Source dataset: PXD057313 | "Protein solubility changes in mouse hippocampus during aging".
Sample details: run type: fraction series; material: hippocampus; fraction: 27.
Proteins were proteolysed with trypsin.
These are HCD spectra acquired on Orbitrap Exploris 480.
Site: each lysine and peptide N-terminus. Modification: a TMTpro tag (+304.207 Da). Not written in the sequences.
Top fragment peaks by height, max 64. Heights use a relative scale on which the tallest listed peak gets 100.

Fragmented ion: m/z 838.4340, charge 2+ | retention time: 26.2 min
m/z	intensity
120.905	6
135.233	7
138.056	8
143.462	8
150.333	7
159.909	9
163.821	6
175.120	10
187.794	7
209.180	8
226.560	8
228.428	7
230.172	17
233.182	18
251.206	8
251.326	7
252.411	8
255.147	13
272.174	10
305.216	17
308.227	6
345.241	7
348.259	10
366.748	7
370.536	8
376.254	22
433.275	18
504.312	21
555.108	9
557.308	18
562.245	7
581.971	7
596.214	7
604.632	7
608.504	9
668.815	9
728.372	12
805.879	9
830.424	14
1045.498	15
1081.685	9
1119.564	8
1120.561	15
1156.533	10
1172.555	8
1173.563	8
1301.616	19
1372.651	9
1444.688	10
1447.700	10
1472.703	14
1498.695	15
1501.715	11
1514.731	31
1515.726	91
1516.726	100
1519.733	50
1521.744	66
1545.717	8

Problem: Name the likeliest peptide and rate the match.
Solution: AQQGQMGNPSTPR (0.99)

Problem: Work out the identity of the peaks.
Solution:
  175.120 y1
  255.147 y2-NH3
  272.174 y2
  305.216 cleaved tag
  348.259 a1
  376.254 b1
  504.312 b2
  557.308 y5
  728.372 y7
  1119.564 b8
  1172.555 y11
  1173.563 y11 M+1

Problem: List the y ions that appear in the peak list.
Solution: y1, y2, y5, y7 and y11.

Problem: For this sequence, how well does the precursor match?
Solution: Theoretical m/z 838.4289; mass error +6.1 ppm.

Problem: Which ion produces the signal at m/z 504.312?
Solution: m/z 504.312 is identified as b2, representing the first 2 residues (AQ), charge 1+.